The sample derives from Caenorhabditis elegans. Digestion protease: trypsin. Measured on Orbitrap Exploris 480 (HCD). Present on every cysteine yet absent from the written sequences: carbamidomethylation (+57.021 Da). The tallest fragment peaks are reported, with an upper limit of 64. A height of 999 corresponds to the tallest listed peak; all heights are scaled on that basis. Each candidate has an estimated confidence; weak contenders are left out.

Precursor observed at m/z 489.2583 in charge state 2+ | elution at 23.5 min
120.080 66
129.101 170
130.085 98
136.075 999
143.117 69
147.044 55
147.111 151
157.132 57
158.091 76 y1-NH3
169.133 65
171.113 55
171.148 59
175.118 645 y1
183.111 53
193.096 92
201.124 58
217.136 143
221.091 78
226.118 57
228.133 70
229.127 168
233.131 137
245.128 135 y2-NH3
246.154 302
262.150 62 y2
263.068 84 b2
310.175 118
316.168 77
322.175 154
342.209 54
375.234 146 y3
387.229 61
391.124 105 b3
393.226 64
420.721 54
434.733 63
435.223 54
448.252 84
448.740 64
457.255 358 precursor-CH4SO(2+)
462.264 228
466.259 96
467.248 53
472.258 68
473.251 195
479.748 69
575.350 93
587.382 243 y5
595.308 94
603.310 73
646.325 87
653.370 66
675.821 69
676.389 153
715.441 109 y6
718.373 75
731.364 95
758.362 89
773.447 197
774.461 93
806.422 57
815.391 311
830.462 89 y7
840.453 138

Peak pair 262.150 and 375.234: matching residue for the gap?
Subtraction gives 113.084, which matches the residue mass of leucine or isoleucine (L/I) (113.084).

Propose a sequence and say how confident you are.
M(ox)DQVLLSR
P(correct): 99%

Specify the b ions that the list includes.
b2 and b3.

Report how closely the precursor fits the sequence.
Computed m/z 489.2579, giving +0.9 ppm error.